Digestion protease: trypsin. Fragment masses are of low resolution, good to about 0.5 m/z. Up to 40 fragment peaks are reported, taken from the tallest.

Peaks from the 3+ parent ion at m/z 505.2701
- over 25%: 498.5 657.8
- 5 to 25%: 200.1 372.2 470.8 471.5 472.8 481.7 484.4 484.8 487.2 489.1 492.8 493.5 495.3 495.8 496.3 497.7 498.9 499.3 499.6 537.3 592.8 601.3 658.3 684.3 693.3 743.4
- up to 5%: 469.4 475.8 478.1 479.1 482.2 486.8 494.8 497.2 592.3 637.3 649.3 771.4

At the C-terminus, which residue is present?
Lysine, written K.

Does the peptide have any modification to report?
No, none to report.

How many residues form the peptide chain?
A total of 13 residues.

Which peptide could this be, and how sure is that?
AKLQESNPDRVEK - 99%

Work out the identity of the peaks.
200.1 b2
372.2 y6++
481.7 y12+++
537.3 y9++
601.3 y10++
657.8 y11++
684.3 b12++
743.4 y6
771.4 b7